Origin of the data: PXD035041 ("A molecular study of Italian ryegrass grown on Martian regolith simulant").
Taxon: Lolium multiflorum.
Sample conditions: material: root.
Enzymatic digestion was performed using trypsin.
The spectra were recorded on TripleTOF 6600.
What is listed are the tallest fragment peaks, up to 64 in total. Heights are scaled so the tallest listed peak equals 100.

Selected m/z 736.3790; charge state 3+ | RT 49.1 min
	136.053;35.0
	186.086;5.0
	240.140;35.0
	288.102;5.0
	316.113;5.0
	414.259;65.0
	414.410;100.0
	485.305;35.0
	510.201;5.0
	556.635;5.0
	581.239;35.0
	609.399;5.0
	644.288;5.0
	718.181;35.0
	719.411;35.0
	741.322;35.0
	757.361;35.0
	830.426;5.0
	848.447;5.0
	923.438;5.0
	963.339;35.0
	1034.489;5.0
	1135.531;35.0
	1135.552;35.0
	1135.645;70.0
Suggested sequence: ANSASNVITTITADEYAAPGLK (very likely)
Elemental formula: C95H155N25O35
Explained intensity: 36%
Backbone bonds with an ion: 9 of 21
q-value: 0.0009
Observed mass: 2206.115 Da
Ion assignments:
414.259: y4
485.305: y5
719.411: y7
757.361: b8
1135.552: y11
186.086: b2
316.113: int. ADE
644.288: b7
830.426: y8-H2O
848.447: y8
923.438: y18-H2O²⁺
1034.489: y10